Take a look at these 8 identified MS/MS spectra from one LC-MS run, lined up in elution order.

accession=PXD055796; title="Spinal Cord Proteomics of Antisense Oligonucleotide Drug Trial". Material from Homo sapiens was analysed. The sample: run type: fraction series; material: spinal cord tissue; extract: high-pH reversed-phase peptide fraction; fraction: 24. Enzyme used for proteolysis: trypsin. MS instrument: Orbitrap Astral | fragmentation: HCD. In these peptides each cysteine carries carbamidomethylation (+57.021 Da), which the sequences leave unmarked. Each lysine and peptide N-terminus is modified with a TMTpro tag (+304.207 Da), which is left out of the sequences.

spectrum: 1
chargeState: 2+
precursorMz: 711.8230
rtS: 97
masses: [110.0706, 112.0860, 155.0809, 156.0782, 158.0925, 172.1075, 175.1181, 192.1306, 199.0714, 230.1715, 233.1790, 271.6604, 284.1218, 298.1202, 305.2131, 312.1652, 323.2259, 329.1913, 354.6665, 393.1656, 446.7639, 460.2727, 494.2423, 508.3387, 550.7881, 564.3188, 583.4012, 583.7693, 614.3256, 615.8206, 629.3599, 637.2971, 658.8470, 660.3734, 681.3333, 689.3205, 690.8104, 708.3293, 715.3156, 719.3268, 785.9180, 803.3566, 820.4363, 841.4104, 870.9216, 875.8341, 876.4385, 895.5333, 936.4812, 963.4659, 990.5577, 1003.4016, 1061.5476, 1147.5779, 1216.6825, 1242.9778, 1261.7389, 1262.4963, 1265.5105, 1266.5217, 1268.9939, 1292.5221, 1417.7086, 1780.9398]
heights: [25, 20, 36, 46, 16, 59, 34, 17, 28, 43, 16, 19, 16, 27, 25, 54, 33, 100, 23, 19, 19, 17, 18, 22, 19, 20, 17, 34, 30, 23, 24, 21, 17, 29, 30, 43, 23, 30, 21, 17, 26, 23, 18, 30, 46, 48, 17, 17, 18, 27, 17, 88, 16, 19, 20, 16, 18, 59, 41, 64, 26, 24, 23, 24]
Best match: DCGAPCEPGR
Match confidence: very strong, 99%
Other contenders: none
Modified residues: only the fixed ones
Calculated monoisotopic mass: 1421.6352 Da
What each peak is:
  329.1913 y3
  1003.4016 y9
  312.1652 y3-17
  175.1181 y1
  708.3293 b4
  305.2131 tag ion
  715.3156 y6
  637.2971 b3
  112.0860 R-17 immonium
  158.0925 y1-17

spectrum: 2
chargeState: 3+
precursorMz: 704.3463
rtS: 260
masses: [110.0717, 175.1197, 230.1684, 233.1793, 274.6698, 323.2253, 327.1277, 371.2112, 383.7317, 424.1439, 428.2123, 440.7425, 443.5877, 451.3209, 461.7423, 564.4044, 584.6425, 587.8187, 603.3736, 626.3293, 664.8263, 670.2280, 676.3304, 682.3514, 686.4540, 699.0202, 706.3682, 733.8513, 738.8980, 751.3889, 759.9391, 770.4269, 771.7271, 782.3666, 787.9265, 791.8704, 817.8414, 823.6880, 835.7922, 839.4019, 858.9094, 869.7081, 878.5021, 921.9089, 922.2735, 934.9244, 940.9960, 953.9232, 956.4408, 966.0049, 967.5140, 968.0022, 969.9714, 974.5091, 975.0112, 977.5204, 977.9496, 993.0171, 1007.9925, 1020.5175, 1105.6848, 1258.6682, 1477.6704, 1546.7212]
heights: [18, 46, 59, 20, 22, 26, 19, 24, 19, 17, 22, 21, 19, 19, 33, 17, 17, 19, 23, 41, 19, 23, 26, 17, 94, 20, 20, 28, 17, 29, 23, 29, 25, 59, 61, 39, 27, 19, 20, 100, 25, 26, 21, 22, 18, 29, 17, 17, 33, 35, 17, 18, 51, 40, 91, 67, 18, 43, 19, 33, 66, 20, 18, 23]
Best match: ENPDNLSDFREEVSR
Match confidence: strong, 90%
Other contenders: none
Modified residues: only the fixed ones
Calculated monoisotopic mass: 2110.0252 Da
What each peak is:
  839.4019 y14(2+)
  782.3666 y13(2+)
  175.1197 y1
  461.7423 y7(2+)
  733.8513 y12(2+)
  676.3304 y11(2+)
  1546.7212 y13-17

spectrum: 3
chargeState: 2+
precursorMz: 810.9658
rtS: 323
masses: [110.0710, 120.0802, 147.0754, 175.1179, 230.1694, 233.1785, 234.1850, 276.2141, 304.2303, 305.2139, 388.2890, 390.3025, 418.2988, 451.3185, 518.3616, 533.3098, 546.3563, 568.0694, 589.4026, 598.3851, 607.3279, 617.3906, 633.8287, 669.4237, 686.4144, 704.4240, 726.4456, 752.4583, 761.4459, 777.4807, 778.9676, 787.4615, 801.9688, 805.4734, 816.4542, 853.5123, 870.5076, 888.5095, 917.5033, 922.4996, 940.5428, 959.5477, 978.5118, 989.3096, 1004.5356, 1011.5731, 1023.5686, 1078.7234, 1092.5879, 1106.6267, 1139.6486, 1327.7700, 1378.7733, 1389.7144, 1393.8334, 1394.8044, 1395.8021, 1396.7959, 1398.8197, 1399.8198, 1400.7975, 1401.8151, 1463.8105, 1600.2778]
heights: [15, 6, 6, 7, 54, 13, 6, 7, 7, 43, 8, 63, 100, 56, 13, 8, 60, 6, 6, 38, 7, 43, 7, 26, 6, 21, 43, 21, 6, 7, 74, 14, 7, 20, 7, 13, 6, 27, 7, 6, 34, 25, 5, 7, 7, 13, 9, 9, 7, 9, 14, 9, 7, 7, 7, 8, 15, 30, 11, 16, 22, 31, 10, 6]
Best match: IQASTM(ox)AFK
Match confidence: very strong, 99%
Other contenders: none
Modified residues: oxidation on M6
Calculated monoisotopic mass: 1619.9202 Da
What each peak is:
  418.2988 b1
  778.9676 precursor-64(2+)
  390.3025 a1
  546.3563 b2
  451.3185 y1
  617.3906 b3
  305.2139 tag ion
  598.3851 y2
  940.5428 y6-64
  888.5095 b6-64
  669.4237 y3
  959.5477 b7-64
  704.4240 b4
  752.4583 y4-64
  805.4734 b5
  787.4615 b5-18
  518.3616 a2
  853.5123 y5-64
  1011.5731 y7-64
  801.9688 precursor-18(2+)
  816.4542 y4
  917.5033 y5
  1004.5356 y6
  777.4807 a5
  589.4026 a3
  686.4144 b4-18
  120.0802 F immonium

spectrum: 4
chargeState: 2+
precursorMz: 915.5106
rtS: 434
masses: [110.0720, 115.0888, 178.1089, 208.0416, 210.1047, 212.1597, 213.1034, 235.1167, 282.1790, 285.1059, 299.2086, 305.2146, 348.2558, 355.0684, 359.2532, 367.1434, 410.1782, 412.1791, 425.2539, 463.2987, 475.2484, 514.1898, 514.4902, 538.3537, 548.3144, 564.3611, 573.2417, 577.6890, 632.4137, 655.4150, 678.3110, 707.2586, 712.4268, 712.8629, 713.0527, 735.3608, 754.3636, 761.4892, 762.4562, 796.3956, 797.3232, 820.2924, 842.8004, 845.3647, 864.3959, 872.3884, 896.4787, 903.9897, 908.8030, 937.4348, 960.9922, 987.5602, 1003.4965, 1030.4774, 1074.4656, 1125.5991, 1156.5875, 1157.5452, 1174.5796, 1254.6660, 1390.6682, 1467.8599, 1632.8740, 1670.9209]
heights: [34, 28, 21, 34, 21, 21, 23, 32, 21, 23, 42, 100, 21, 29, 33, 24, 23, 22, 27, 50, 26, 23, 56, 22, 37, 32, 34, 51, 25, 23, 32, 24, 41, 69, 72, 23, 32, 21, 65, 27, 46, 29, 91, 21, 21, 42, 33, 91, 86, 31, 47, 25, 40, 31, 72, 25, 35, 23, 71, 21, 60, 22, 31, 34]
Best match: WGIQQNSGFGK
Match confidence: strong, 90%
Other contenders: none
Modified residues: only the fixed ones
Calculated monoisotopic mass: 1829.0081 Da
What each peak is:
  305.2146 tag ion
  463.2987 a1
  712.4268 y4
  548.3144 b2
  896.4787 y6-17
  655.4150 y3

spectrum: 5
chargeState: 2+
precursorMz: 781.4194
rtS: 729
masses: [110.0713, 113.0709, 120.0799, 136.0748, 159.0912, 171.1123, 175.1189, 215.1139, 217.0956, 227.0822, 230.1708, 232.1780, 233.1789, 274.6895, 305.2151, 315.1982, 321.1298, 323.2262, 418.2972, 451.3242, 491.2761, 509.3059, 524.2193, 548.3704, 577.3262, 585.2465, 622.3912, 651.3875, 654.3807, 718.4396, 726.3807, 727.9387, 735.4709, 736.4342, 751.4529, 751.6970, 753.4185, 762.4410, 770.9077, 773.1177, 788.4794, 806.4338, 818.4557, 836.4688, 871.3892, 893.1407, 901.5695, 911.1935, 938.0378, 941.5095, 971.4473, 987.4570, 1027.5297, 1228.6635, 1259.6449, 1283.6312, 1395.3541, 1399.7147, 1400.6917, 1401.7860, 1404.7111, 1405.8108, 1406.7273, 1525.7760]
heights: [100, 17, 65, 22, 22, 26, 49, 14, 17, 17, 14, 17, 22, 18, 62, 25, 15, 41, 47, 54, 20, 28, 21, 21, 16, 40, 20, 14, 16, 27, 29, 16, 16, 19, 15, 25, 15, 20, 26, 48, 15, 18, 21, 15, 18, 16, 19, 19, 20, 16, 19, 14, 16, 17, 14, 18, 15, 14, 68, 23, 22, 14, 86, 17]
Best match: FGLLLESYCR
Match confidence: strong, 90%
Other contenders: none
Modified residues: only the fixed ones
Calculated monoisotopic mass: 1560.8295 Da
What each peak is:
  120.0799 F immonium
  305.2151 tag ion
  175.1189 y1
  585.2465 y4
  509.3059 b2
  136.0748 Y immonium
  622.3912 b3
  735.4709 b4

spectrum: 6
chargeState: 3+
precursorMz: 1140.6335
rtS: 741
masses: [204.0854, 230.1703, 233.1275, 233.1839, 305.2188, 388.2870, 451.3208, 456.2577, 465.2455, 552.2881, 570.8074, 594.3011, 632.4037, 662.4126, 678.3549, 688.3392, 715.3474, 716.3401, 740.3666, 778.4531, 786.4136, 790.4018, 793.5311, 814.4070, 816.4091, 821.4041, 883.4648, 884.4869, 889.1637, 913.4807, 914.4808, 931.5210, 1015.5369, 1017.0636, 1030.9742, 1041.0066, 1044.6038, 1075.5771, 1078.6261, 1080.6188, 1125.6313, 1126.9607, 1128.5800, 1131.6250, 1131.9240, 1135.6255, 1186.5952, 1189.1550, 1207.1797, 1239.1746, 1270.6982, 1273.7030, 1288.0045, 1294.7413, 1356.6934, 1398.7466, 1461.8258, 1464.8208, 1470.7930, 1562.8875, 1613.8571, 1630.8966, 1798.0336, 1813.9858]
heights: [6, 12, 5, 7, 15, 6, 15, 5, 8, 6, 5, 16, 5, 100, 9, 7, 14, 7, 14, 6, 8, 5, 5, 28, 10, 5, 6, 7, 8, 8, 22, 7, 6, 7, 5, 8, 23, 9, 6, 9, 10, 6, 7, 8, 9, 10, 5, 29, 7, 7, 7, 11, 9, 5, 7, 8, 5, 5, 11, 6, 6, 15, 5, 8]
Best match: CSYVVTNGLGINVFKDPVADPNK
Match confidence: strong, 90%
Other contenders: none
Modified residues: only the fixed ones
Calculated monoisotopic mass: 3418.8740 Da
What each peak is:
  662.4126 y3
  814.4070 b4
  1044.6038 y7
  451.3208 y1
  715.3474 b3
  913.4807 b5
  786.4136 a4
  465.2455 b1
  1128.5800 b7
  1294.7413 y19-18(2+)

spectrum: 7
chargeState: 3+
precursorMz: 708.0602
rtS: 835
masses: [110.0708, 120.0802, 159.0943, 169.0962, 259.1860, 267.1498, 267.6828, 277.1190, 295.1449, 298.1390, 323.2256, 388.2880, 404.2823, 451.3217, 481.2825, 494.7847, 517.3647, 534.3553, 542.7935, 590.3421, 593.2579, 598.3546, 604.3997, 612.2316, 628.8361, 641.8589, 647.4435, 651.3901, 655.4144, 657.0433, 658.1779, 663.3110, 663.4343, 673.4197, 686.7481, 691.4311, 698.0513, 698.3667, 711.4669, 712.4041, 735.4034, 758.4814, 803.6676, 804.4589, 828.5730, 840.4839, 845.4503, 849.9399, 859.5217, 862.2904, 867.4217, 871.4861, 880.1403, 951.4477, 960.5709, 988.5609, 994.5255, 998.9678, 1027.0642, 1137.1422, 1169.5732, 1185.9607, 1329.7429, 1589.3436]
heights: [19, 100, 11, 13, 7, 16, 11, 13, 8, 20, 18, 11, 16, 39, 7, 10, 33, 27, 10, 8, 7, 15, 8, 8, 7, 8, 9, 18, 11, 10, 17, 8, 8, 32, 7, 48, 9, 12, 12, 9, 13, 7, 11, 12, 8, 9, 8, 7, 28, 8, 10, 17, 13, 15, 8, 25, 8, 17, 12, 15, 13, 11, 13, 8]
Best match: VLSSPAEFFELM(ox)K
Match confidence: very strong, 99%
Other contenders: none
Modified residues: oxidation on M12
Calculated monoisotopic mass: 2121.1677 Da
What each peak is:
  120.0802 F immonium
  691.4311 b4
  451.3217 y1
  517.3647 b2
  673.4197 b4-18
  859.5217 b6
  534.3553 y2-64
  988.5609 b7
  298.1390 PAE internal
  404.2823 b1
  598.3546 y2
  647.4435 y3-64
  840.4839 y4
  960.5709 a7
  604.3997 b3
  663.4343 a4

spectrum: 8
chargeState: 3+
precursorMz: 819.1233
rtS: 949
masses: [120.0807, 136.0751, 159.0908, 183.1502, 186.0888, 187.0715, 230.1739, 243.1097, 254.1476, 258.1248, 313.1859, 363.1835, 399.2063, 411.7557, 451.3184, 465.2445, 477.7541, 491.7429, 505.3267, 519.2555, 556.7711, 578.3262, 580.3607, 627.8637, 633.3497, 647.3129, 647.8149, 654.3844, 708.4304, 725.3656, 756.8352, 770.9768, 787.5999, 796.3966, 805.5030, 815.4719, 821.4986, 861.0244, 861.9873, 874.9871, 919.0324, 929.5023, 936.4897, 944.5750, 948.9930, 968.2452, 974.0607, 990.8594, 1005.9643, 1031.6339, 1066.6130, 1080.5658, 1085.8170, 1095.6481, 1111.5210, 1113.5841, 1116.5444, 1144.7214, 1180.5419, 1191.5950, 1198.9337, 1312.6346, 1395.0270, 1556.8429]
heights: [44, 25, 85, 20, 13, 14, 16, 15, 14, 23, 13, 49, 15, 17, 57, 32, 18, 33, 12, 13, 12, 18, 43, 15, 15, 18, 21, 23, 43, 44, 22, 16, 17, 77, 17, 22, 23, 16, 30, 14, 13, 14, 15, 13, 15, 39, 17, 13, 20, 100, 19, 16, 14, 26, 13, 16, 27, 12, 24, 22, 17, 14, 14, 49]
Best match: CLM(ox)AWESIIPLLQEK
Match confidence: very strong, 99%
Other contenders: none
Modified residues: oxidation on M3
Calculated monoisotopic mass: 2454.3512 Da
What each peak is:
  1031.6339 y6
  159.0908 W immonium
  796.3966 b4
  451.3184 y1
  725.3656 b3
  580.3607 y2
  465.2445 b1
  1180.5419 b7-18
  821.4986 y4
  578.3262 b2
  1111.5210 b6
  1144.7214 y7